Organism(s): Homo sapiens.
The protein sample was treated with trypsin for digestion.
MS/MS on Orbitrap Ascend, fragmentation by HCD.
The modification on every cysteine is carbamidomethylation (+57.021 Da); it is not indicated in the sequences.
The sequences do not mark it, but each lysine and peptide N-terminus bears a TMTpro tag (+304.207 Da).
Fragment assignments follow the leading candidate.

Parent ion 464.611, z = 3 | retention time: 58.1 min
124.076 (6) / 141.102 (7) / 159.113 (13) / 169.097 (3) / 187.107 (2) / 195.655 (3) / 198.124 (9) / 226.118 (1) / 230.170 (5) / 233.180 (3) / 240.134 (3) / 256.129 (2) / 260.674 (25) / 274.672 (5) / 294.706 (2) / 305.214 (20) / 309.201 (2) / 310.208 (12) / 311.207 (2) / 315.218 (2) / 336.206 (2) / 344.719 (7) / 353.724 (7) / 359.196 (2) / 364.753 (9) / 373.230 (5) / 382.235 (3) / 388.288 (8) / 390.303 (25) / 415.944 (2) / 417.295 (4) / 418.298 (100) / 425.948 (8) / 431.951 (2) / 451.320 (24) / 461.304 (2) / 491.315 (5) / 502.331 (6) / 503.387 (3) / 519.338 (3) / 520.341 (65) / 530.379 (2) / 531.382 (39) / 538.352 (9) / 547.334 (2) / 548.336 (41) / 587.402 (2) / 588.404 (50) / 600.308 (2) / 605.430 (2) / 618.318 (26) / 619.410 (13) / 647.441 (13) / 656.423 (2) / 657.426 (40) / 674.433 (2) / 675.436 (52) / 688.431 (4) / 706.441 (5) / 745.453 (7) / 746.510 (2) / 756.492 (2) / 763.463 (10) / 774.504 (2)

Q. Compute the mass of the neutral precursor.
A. M = (m/z − 1.00728) × 3 = 1390.811 Da.

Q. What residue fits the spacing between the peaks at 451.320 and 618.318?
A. A difference of 166.998 is observed; it matches serine (S) with phosphorylation, residue mass 166.998.

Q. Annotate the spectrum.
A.
y1 +K	451.320
y2 +S[Phospho]	618.318
y3(2+) +V	359.196
b1 +I	418.298
b2 +I	531.382
b3 +G	588.404
b4 +S	675.436
b5 +V	774.504
y2-H3PO4	520.341
y2-H2O	600.308
y2-H3PO4(2+)	260.674
y3-H3PO4	619.410
y3-H3PO4(2+)	310.208
y4-H3PO4	706.441
y4-H3PO4(2+)	353.724
y5-H3PO4	763.463
y5-H3PO4(2+)	382.235
b4-H2O	657.426
b5-H2O	756.492
a1	390.303
a2	503.387
a4	647.441
a5	746.510
parent-H3PO4(3+)	431.951
internal-SV-CO	159.113
internal-SV-H2O	169.097
internal-SV	187.107
tag ion	305.214

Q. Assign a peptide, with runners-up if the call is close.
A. IIGSVS[Phospho]K
ID confidence: high, 99%

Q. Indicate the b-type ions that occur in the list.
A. b1, b2, b3, b4 and b5.